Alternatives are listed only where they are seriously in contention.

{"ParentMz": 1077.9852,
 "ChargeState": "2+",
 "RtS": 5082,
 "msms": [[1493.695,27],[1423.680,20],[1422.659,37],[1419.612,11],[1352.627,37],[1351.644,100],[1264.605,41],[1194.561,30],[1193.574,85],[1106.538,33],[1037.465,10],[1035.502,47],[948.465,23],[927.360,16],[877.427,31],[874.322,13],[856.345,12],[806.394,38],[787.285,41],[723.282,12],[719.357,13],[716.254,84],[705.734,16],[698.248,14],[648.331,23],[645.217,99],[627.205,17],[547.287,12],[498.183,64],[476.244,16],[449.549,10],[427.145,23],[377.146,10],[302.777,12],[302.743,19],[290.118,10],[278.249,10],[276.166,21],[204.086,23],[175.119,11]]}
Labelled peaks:
* 175.119 = y1 +R
* 276.166 = y2 +T
* 476.244 = y4 +AE
* 547.287 = y5 +A
* 648.331 = y6 +T
* 719.357 = y7 +A
* 806.394 = y8 +S
* 877.427 = y9 +A
* 948.465 = y10 +A
* 1035.502 = y11 +S
* 1106.538 = y12 +A
* 1193.574 = y13 +S
* 1264.605 = y14 +A
* 1351.644 = y15 +S
* 1422.659 = y16 +A
* 1493.695 = y17 +A
* 427.145 = b4-NH3
* 498.183 = b5-NH3
* 645.217 = b6-NH3
* 716.254 = b7-NH3
* 787.285 = b8-NH3
* 874.322 = b9-NH3
* 290.118 = int. AM(+15.99)A
* 377.146 = int. M(+15.99)AAS
Candidate sequences:
  QEADAM(+15.99)AASASASAASATAAETR, near certain
Modified residues: oxidation on M6
Formula: C83H139N27O38S
Monoisotopic mass: 2153.9495 Da
Matched intensity: 77%
Bonds covered: 16 of 22
Taxon: Chlamydomonas reinhardtii
Neutral mass: 2153.956 Da
Residues whose order the peaks leave open: Q1-M6, A20-E21

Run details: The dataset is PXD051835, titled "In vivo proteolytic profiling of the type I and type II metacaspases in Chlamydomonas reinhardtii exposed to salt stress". Sample origin: Chlamydomonas reinhardtii. Experimental condition: material: cells; extract: N-terminal peptides enriched by strong cation exchange; mix: wild type (light label) and metacaspase mutant (heavy label). Peptides were generated by digestion with trypsin. Fragmentation was carried out by HCD, with Q Exactive HF as the instrument.